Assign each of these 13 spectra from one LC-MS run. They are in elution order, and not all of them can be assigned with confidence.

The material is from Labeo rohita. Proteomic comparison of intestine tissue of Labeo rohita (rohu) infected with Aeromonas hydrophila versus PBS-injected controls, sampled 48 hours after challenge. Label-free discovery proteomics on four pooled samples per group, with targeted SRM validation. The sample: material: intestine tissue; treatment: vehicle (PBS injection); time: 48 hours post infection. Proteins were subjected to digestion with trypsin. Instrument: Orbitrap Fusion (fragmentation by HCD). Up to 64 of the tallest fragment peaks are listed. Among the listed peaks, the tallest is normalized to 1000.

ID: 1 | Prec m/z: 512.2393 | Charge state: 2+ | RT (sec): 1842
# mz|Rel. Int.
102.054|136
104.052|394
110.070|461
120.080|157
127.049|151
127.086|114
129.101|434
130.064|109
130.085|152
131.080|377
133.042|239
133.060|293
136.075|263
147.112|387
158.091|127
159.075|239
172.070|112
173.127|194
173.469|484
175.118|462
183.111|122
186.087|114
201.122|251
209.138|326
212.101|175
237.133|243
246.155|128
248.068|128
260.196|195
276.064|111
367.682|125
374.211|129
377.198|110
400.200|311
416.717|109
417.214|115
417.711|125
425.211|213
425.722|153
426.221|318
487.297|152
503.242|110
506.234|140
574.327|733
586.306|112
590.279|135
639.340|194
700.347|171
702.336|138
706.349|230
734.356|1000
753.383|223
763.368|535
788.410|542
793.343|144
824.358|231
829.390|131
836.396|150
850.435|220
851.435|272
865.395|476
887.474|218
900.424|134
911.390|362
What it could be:
1. SAMC(+57.02)SLQAR: secure
Modified residues: carbamidomethylation on C4
Precursor mass error: +0.3 ppm
Order not fixed by the main ion series: S1-A2
Peaks accounted for:
y6: 734.36
y5: 574.33
y7: 865.40
y1: 175.12
M immonium: 104.05
a2: 131.08
b2: 159.08
C(cam) immonium: 133.04
y4: 487.30
y3: 374.21
y2: 246.16
y1-NH3: 158.09
y6++: 367.68

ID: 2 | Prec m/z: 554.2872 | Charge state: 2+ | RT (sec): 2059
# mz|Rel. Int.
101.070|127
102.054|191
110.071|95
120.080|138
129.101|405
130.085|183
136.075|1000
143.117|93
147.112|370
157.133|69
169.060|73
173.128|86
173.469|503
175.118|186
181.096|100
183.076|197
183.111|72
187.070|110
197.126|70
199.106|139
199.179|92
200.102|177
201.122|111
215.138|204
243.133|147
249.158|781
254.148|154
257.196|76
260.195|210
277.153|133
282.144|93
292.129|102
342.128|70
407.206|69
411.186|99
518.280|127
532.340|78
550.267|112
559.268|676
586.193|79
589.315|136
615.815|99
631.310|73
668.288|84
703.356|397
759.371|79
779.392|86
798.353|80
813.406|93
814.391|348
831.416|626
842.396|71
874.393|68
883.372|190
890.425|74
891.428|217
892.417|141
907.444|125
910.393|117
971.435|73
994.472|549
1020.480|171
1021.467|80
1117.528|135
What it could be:
1. IYQNAEELK: secure
Modified residues: none
Precursor mass error: -0.8 ppm
Protein's organism: Labeo rohita
Order not fixed by the main ion series: none
Peaks accounted for:
Y immonium: 136.08
a2: 249.16
y7: 831.42
y8: 994.47
y1-H2O: 129.10
y6: 703.36
y1: 147.11
y7-NH3: 814.39
y2: 260.20
EL-CO internal: 215.14
E immonium: 102.05
y1-NH3: 130.09
EL internal: 243.13
y5: 589.32
b2: 277.15
y4: 518.28
Q immonium: 101.07
YQ internal: 292.13
y7-H2O: 813.41
y7-H2O++: 407.21

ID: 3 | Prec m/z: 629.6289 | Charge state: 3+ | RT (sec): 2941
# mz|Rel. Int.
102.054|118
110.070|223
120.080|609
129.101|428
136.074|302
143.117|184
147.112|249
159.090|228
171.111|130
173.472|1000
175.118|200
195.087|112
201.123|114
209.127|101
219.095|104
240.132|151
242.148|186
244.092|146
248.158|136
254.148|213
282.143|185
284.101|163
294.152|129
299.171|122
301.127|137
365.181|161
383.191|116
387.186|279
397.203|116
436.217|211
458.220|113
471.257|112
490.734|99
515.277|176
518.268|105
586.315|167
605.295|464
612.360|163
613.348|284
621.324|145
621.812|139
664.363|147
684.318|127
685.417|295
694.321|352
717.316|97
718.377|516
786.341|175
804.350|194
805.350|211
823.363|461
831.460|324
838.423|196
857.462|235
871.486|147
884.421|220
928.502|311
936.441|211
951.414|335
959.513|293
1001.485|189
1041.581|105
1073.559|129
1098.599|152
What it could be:
1. KMEQEASFLESTEETK: probable
Modified residues: none
Precursor mass error: +1.8 ppm
Order not fixed by the main ion series: K1-A6, S11-E14
Peaks accounted for:
F immonium: 120.08
y7: 823.36
y1-H2O: 129.10
y6: 694.32
b8: 951.41
y1: 147.11
y8: 936.44
y7-H2O: 805.35
b7: 804.35
b7-H2O: 786.34
y2: 248.16
E immonium: 102.05
b6: 717.32
Probable co-eluting peptide: WNQLLSNSAAR [z=2] - y1 175.12, b2 301.13, y6 605.30, y7 718.38, y8 831.46, y9 959.51, y10 1073.56

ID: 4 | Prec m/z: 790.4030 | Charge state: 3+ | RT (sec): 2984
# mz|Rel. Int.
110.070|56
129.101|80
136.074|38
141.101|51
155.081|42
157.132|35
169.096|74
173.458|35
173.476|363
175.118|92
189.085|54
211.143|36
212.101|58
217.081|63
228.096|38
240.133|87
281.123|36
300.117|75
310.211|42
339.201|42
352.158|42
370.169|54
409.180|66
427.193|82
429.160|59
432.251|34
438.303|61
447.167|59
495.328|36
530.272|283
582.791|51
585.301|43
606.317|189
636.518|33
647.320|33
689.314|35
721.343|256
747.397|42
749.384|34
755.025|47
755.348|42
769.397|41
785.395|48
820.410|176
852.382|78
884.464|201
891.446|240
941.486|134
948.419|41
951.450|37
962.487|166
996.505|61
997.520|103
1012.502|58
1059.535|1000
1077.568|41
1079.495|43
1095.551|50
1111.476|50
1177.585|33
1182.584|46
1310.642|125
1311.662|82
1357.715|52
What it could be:
1. DTTEKPLVGPGSQPAAVDSSSAVR: secure
Modified residues: none
Precursor mass error: +0.1 ppm
Order not fixed by the main ion series: D1-T2, T3-E4, K5-L7, P10-G11, S21-V23
Peaks accounted for:
y11: 1059.54
y11++: 530.27
y7: 721.34
y9: 891.45
b8: 884.46
y6: 606.32
y8: 820.41
y10: 962.49
b9: 941.49
b13: 1310.64
y1: 175.12
PAA internal: 240.13
b3-H2O: 300.12
PA internal: 169.10
b2: 217.08
KPLV internal: 438.30
b4: 447.17
b4-H2O: 429.16
GPG internal: 212.10
PGSQ internal: 370.17
a2: 189.09
PA-CO internal: 141.10
b12-H2O++: 582.79
b11: 1095.55
b7: 785.40
b12: 1182.58
y12-H2O++: 585.30
PAAV internal: 339.20
GP internal: 155.08
PLV internal: 310.21
PL internal: 211.14
y4: 432.25
b13-NH3++: 647.32

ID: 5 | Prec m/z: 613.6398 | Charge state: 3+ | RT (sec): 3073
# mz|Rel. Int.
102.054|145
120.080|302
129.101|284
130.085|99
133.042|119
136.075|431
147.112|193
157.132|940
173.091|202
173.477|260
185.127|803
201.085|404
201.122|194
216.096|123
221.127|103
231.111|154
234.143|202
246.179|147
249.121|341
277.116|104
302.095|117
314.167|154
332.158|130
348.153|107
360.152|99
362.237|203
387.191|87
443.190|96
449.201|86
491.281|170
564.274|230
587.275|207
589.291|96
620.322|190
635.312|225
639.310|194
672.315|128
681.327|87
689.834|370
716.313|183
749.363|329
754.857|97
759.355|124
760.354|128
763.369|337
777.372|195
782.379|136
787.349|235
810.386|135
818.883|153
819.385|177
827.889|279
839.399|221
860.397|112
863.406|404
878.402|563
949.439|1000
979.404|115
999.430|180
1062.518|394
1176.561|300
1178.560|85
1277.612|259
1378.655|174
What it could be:
1. IAEFTTNLAEEEEKSK: secure
Modified residues: none
Precursor mass error: +1.6 ppm
Order not fixed by the main ion series: none
Peaks accounted for:
y8: 949.44
a2: 157.13
b2: 185.13
y7: 878.40
AE internal: 201.09
y15++: 863.41
y9: 1062.52
y12++: 689.83
FT internal: 249.12
y13++: 763.37
y6: 749.36
F immonium: 120.08
y10: 1176.56
y1-H2O: 129.10
y14++: 827.89
y11: 1277.61
y3: 362.24
AE-CO internal: 173.09
y2: 234.14
b7: 777.37
y11++: 639.31
y1: 147.11
y5: 620.32
y14-H2O++ isotope: 819.39
y12: 1378.66
y4: 491.28
b3: 314.17
FT-H2O internal: 231.11
y14-H2O++: 818.88
E immonium: 102.05
b7-H2O: 759.36
TN internal: 216.10
y7-H2O: 860.40
AEF internal: 348.15
EF internal: 277.12
FT-CO internal: 221.13
y1-NH3: 130.09
y13-NH3++: 754.86
AEFT internal: 449.20
Probable co-eluting peptide: EVC(+57.02)GFAPYER [z=2] - y4 564.27, y5 635.31, y6 782.38, y7 839.40, y8 999.43

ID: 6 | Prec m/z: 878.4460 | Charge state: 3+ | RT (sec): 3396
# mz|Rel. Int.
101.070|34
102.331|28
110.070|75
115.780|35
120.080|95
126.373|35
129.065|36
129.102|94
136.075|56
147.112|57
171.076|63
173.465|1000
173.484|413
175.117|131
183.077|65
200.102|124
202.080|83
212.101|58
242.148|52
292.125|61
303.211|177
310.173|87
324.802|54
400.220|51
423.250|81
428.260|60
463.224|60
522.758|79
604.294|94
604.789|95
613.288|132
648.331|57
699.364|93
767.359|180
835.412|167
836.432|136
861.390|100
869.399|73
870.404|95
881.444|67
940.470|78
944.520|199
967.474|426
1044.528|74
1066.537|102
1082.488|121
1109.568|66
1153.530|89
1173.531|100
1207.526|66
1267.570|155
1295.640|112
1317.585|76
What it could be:
1. NSTLETLHQNSITQVSIYEGDKR: probable
Modified residues: none
Precursor mass error: +2.6 ppm
Order not fixed by the main ion series: N1-S2, T3-S11, T13-Q14, S16-I17, E19-D21
Peaks accounted for:
y8: 967.47
y6: 767.36
y2: 303.21
b11++: 613.29
y1: 175.12
y11: 1295.64
y9: 1066.54
y5: 604.29
b2: 202.08
H immonium: 110.07
y11++: 648.33
Y immonium: 136.08
Q immonium: 101.07

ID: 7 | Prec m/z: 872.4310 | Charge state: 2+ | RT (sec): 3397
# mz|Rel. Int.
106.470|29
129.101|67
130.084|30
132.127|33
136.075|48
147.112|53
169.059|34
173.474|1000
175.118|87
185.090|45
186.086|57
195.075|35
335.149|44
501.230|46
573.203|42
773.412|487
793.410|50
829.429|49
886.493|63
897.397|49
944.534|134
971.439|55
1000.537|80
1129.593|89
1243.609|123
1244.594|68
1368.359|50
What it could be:
1. GQSDINENIPLSEATR: probable
Modified residues: none
Precursor mass error: +2.3 ppm
Protein's organism: Labeo rohita
Order not fixed by the main ion series: G1-Q2, S3-I5, N6-E7, P10-T15
Peaks accounted for:
y7: 773.41
y11: 1243.61
y1: 175.12
y9: 1000.54
y8: 886.49
b2: 186.09
b9: 971.44
b5: 501.23
b2-NH3: 169.06

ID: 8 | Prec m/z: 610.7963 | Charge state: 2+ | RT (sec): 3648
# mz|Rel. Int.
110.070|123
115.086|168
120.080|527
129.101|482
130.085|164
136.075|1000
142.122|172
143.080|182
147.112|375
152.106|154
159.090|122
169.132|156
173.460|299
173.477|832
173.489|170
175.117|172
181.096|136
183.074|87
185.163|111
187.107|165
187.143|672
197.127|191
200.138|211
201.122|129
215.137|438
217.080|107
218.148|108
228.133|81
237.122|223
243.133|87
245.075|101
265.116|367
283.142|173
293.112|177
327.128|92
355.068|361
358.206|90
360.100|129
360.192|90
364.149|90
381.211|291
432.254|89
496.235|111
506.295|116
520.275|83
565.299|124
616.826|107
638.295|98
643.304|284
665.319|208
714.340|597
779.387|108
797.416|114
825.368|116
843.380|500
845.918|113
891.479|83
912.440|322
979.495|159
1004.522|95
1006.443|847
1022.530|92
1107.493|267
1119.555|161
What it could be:
1. LTYEAFDYAK: secure
Modified residues: none
Precursor mass error: +1.6 ppm
Order not fixed by the main ion series: none
Peaks accounted for:
Y immonium: 136.08
y8: 1006.44
a2: 187.14
y6: 714.34
F immonium: 120.08
y7: 843.38
y1-H2O: 129.10
b2: 215.14
y1: 147.11
TY internal: 265.12
y3: 381.21
y5: 643.30
y9: 1107.49
TY-CO internal: 237.12
y2-H2O: 200.14
b2-H2O: 197.13
YE internal: 293.11
y1-NH3: 130.09
y2-NH3: 201.12
y7-H2O: 825.37
y4: 496.24
y2: 218.15
b3-H2O: 360.19
YEA internal: 364.15

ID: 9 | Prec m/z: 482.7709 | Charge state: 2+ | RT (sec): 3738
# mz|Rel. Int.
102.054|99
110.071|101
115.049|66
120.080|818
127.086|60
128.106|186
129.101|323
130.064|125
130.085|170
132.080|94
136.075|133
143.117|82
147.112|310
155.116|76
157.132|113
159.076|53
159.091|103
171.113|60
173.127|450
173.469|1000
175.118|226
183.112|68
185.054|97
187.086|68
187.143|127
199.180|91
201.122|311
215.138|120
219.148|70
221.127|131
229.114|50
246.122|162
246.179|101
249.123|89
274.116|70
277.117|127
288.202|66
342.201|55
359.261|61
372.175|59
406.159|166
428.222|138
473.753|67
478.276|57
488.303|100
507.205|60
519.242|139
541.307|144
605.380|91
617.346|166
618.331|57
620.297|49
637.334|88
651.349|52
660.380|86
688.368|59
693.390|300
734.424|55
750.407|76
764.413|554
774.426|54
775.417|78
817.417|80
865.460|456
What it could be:
1. VTFEELVK: secure
Modified residues: none
Precursor mass error: -0.5 ppm
Protein's organism: Labeo rohita
Order not fixed by the main ion series: none
Peaks accounted for:
F immonium: 120.08
y6: 764.41
y7: 865.46
a2: 173.13
y1-H2O: 129.10
b2: 201.12
y1: 147.11
y1-NH3: 130.09
y5: 617.35
FEE internal: 406.16
FEEL internal: 519.24
y2: 246.18
y4: 488.30
E immonium: 102.05
b2-H2O: 183.11
y3: 359.26
TFEE internal: 507.21
EEL internal: 372.18
ELV internal: 342.20

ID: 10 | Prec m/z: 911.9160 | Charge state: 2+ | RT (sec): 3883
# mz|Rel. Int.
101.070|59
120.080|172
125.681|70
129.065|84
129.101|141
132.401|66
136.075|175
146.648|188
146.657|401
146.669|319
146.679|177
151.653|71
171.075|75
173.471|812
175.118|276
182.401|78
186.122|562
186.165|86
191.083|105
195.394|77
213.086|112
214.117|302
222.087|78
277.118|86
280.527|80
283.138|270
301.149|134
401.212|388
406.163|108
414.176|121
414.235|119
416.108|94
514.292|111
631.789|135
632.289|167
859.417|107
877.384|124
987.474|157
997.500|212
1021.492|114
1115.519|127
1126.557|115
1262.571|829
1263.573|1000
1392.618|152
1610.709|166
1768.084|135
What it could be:
1. KGMEWNMVSAEEQQR: probable
Modified residues: none
Precursor mass error: +2.0 ppm
Protein's organism: Labeo rohita
Order not fixed by the main ion series: K1-G2, M3-W5, N6-M7, V8-E11
Peaks accounted for:
b11: 1263.57
b2: 186.12
y1: 175.12
b5: 632.29
b12: 1392.62
b7: 877.38
Q immonium: 101.07

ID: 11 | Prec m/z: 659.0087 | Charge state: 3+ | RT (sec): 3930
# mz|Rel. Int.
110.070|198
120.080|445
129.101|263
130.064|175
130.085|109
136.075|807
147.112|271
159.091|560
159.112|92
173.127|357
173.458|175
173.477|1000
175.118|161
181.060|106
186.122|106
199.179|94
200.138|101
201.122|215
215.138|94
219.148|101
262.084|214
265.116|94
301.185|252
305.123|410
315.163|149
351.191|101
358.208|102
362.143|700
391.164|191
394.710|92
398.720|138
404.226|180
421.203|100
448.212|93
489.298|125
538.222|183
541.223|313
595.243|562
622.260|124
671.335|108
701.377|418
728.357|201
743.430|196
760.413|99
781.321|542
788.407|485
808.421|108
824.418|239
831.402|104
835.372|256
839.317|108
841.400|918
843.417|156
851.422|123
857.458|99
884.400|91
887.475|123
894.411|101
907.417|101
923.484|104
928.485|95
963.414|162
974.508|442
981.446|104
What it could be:
1. NM(+15.99)VLLINHEAWTVYQK: uncertain
Peaks accounted for:
Y immonium: 136.08
W immonium: 159.09
y1: 147.11
y1-H2O: 129.10
y6: 824.42
b2: 262.08
H immonium: 110.07
y1-NH3: 130.09
y3-NH3: 421.20
y14++: 857.46

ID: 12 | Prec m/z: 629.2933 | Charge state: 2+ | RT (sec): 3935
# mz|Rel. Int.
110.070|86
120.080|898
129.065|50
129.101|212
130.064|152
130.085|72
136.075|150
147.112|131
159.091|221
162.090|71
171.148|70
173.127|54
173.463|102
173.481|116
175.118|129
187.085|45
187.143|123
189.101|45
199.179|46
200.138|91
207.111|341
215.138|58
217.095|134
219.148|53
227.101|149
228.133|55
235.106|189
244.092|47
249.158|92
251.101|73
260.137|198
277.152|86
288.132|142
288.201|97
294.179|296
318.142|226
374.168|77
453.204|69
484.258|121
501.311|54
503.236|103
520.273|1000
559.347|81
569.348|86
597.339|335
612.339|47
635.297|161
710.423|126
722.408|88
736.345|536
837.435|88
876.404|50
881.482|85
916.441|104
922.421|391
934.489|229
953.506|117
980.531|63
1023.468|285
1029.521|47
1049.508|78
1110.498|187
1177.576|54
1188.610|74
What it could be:
1. FSTWTDPEFK: secure
Modified residues: none
Precursor mass error: +0.6 ppm
Order not fixed by the main ion series: P7-E8
Peaks accounted for:
y4: 520.27
F immonium: 120.08
y6: 736.35
y7: 922.42
a2: 207.11
y2: 294.18
y8: 1023.47
b3-H2O: 318.14
W immonium: 159.09
y1-H2O: 129.10
TW-CO internal: 260.14
b2: 235.11
y9: 1110.50
y5: 635.30
PE internal: 227.10
TW internal: 288.13
b2-H2O: 217.10
y1: 147.11
y8-H2O++: 503.24
y2-NH3: 277.15
PEF internal: 374.17
y1-NH3: 130.09
y7-NH3++: 453.20
Probable co-eluting peptide: RNVNLLQDPDYALTVR [z=3] - y1 175.12, b4 484.26, y5 559.35, b5 597.34, b6 710.42, y6 722.41, y7 837.44, y8 934.49, b8 953.51, y10 1177.58

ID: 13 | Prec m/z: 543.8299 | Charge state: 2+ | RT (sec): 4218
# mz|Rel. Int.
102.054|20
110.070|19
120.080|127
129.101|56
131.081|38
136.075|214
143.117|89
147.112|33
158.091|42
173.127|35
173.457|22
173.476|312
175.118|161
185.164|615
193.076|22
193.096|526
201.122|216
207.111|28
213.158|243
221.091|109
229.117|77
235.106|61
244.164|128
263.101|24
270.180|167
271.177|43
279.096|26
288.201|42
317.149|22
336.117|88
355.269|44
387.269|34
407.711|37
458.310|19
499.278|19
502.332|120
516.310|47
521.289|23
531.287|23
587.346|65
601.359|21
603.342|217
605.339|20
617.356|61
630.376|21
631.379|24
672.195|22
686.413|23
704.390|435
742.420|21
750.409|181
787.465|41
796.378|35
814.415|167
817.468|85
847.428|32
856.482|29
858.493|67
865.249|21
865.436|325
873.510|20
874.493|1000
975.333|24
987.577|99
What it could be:
1. VLGISDTLIR: secure
Modified residues: none
Precursor mass error: +0.7 ppm
Order not fixed by the main ion series: T7-L8
Peaks accounted for:
y8: 874.49
a2: 185.16
y6: 704.39
b2: 213.16
IS internal: 201.12
b3: 270.18
y1: 175.12
y4: 502.33
y9: 987.58
y7: 817.47
y5: 617.36
y2-NH3: 271.18
y1-NH3: 158.09
y2: 288.20
IS-CO internal: 173.13
y8-H2O: 856.48